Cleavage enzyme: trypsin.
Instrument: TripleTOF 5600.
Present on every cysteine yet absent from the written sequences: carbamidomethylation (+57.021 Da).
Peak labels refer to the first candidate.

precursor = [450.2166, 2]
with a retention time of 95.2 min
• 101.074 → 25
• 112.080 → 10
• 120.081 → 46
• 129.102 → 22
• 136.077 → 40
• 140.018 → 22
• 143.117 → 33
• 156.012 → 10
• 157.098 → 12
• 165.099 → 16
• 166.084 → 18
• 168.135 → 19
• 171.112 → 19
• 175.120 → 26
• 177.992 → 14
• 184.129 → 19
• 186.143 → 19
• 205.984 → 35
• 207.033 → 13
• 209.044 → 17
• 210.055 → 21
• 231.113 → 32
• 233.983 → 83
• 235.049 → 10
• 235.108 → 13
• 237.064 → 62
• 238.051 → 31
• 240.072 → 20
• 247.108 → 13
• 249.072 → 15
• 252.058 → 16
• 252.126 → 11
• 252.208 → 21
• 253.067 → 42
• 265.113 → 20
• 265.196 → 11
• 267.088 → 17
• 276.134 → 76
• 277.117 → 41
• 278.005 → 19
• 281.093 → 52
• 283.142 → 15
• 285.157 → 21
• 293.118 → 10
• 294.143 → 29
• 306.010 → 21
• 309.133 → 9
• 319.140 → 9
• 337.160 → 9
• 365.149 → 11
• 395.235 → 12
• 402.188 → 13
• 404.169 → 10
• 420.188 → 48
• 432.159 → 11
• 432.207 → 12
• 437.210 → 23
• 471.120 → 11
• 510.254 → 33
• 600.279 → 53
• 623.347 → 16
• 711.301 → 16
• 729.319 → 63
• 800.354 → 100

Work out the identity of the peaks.
y1+ +R (175.120), y3+ +FD (437.210), y4+ +Y (600.279), y5+ +E (729.319), y6+ +A (800.354), b2+ +VA (171.112), y3-NH3+ (420.188), y5-H2O+ (711.301), a2+ (143.117), F immonium (120.081), Y immonium (136.077)

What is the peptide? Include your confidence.
1. VAEYFDR [confident]

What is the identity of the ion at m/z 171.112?
m/z 171.112: b2+, the first 2 residues (VA), charge 1+.

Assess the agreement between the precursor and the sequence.
theoretical_mz=450.2165; error=+0.2 ppm.

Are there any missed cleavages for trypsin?
None.

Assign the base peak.
The peak at m/z 800.354 is the ion y6+, which here means the last 6 residues (AEYFDR), charge 1+.